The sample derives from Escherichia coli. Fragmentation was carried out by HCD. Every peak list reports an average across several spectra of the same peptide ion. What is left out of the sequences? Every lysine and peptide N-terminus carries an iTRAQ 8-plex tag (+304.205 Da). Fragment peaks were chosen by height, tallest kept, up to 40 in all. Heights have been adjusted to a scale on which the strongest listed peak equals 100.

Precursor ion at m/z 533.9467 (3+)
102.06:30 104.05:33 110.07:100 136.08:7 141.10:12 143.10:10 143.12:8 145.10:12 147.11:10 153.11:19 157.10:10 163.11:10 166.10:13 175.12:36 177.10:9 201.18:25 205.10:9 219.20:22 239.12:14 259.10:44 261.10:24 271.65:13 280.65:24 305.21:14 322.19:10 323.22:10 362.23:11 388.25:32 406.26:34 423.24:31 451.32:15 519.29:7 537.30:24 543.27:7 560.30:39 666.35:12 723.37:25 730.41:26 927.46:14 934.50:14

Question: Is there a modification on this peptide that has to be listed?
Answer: None.

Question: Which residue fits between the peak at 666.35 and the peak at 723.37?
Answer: A gap of 57.02 fits glycine (G), residue mass 57.02.

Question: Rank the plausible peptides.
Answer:
- TMEGFGIHTFR [99%]

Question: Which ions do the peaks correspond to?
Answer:
102.06,imm E
104.05,imm M
110.07,imm H
175.12,y1
177.10,internal-GF-CO
205.10,internal-GF
239.12,internal-HT
271.65,y4-H2O(2+)
280.65,y4(2+)
305.21,tag ion
322.19,y2
406.26,b1
423.24,y3
519.29,b2-H2O
537.30,b2
543.27,y4-NH3
560.30,y4
666.35,b3
723.37,b4
730.41,y6
927.46,b6
934.50,y8

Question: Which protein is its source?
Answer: Catalase HPII (katE, P21179), residues 268 to 278.

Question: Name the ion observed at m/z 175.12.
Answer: The ion y1 gives the peak at m/z 175.12; it corresponds to the last residue (R), charge 1+.